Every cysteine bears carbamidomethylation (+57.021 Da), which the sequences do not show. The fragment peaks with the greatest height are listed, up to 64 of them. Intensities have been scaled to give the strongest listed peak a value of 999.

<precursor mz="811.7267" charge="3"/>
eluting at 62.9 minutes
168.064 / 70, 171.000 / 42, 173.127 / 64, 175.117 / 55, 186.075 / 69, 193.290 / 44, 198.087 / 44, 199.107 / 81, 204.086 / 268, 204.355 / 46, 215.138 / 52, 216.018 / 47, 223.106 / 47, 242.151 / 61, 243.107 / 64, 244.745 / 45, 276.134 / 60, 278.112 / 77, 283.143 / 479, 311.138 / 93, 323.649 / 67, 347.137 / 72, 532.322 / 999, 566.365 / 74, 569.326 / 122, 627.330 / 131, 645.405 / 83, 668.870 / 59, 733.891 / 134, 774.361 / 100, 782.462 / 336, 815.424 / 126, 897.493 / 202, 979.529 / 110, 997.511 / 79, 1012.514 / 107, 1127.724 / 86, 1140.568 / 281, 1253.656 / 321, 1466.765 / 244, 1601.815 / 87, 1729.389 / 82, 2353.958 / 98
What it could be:
#1 YFQNYSYGGVIQDDHIPFLR with an M+1 precursor, high
PTMs: none | Molecular formula: C114H158N28O32 | Cleavages seen: 11 of 19 | Organism: Homo sapiens | Measured neutral mass: 2432.158 Da (M+1 peak)
Matched peaks: {"y1": 175.12, "internal IQ": 242.15, "internal QN": 243.11, "internal FQ": 276.13, "internal NY": 278.11, "a2": 283.14, "b2": 311.14, "y4": 532.32, "y10²⁺": 627.33, "y5": 645.41, "y13²⁺": 733.89, "y6": 782.46, "y14²⁺": 815.42, "y7": 897.49, "y8": 1012.51, "y9": 1140.57, "y10": 1253.66, "y13": 1466.77}

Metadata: The specimen is from Homo sapiens. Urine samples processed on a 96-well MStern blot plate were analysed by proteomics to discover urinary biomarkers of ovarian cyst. The sample: material: urine; method: MStern blot, Q Exactive, 75 min gradient, DDA. For digestion, trypsin was used. Peptide fragmentation: HCD.